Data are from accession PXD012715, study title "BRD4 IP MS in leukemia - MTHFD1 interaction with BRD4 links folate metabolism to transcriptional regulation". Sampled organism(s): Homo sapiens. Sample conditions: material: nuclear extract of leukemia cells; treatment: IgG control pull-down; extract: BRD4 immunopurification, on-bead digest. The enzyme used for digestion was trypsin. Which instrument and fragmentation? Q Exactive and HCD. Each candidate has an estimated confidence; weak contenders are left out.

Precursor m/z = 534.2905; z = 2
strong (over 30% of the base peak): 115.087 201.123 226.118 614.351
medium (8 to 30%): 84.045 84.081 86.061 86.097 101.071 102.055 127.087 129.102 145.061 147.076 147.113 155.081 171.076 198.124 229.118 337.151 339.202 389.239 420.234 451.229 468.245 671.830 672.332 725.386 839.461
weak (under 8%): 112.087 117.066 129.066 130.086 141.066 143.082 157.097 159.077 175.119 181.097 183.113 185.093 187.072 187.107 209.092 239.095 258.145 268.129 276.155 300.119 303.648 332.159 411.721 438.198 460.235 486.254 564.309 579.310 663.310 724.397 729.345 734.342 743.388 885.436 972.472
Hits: {"VEPQPQIEK": "99%"}
Modified residues: none | Formula: C47H78N12O16 | Calculated monoisotopic mass: 1066.5659 Da | Backbone bonds with an ion: 5 of 8 | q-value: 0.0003
Marked peaks:
  84.045 imm. E-H2O
  84.081 imm. K-NH3
  86.097 imm. L/I
  101.071 imm. Q
  102.055 imm. E
  129.102 y1-H2O
  130.086 y1-NH3
  147.113 y1
  201.123 a2
  229.118 b2
  258.145 y2-H2O
  276.155 y2
  339.202 int(PQI)
  389.239 y3
  411.721 y7-NH3++
  420.234 y7++
  451.229 int(PQPQ)
  468.245 int(PQIE)
  614.351 y5
  724.397 y6-H2O
  725.386 y6-NH3
  839.461 y7